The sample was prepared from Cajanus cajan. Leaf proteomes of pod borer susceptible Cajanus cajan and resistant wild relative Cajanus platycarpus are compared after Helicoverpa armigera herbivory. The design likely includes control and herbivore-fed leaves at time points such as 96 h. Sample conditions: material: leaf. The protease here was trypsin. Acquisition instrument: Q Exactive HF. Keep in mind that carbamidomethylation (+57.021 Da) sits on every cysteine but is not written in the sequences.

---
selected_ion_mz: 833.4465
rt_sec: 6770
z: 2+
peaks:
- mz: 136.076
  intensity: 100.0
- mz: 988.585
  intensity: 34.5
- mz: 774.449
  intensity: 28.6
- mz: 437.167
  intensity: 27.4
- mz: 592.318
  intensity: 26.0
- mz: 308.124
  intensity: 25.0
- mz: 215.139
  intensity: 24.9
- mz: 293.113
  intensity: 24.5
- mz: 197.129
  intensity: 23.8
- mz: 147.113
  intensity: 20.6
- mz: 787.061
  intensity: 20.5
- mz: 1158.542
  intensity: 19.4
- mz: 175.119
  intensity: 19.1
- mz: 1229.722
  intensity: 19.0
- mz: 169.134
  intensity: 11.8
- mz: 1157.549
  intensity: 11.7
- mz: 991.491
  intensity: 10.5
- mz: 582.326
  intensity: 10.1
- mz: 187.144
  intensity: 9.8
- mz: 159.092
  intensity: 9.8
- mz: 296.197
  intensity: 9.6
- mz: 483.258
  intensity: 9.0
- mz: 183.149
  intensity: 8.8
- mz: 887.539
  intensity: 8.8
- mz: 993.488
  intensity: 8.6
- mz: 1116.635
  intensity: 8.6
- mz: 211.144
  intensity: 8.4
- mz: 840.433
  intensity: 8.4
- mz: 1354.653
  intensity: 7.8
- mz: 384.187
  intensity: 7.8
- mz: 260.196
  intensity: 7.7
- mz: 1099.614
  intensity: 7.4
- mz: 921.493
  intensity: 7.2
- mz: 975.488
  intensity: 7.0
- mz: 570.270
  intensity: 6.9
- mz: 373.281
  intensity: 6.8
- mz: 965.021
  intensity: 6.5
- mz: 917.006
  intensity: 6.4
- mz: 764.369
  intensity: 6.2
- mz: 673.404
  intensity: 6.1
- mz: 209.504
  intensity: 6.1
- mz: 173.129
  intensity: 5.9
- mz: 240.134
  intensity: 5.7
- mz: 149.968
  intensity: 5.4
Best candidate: SGYELQTLTNWLLK - 0.99
Molecular formula: C77H120N18O23
Calculated monoisotopic mass: 1664.8774 Da
Precursor mass error: +0.6 ppm
Share of listed intensity explained: 61%
Protein: fructose-bisphosphatase (KK1_030942, A0A151RXX4)
Protein positions: 69-82
Fragment assignments:
- imm(Y), 136.076
- y8+, 988.585
- y6+, 774.449
- b4+, 437.167
- b3+, 308.124
- TL internal, 215.139
- YE internal, 293.113
- TL-H2O internal, 197.129
- y1+, 147.113
- y10+, 1229.722
- TL-CO internal, 187.144
- imm(W), 159.092
- y7+, 887.539
- b9+, 993.488
- y9+, 1116.635
- y2+, 260.196
- y9-NH3+, 1099.614
- y3+, 373.281
- y5+, 673.404